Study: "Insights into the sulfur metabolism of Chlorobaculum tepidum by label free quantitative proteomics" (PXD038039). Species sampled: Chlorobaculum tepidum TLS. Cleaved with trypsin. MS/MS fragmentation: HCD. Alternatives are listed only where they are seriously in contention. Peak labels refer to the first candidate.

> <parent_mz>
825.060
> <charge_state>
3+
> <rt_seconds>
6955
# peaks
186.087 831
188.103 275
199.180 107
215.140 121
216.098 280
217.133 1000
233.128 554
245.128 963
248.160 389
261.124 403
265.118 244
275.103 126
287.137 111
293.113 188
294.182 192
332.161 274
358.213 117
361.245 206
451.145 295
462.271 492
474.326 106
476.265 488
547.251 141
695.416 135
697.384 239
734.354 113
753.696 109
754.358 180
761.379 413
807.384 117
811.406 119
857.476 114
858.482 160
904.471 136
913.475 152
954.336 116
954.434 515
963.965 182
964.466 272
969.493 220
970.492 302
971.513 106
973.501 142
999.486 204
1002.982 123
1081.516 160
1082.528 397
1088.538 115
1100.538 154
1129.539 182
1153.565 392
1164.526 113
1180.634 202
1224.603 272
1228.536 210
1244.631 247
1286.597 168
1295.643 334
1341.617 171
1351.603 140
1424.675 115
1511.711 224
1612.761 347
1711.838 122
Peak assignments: [(476.265, "y4"), (754.358, "y6 +YD"), (954.434, "y8 +EA"), (1082.528, "y9 +K"), (1153.565, "y10 +A"), (1224.603, "y11 +A"), (1295.643, "y12 +A"), (1424.675, "y13 +E"), (1511.711, "y14 +S"), (1612.761, "y15 +T"), (1711.838, "y16 +V"), (963.965, "y18++ +SQ"), (999.486, "y19++ +A"), (1129.539, "y21++ +PY"), (216.098, "b2 +NT"), (547.251, "b5 +PYA"), (807.384, "y7-H2O"), (188.103, "a2"), (287.137, "internal ASQ"), (332.161, "internal PYA"), (964.466, "y18++ 13C")]
Rank 1: NTPYASQVTSEAAAKEAYDLGMR - 99%
Monoisotopic mass: 2472.1591 Da; Bond coverage: 14 of 22; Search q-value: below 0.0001; Protein: Small ribosomal subunit protein uS11 (rpsK, Q8KAJ6); Order not shown by the fragments: N1-T2, P3-Y4, S6-Q7, E16-A17, Y18-D19, L20-R23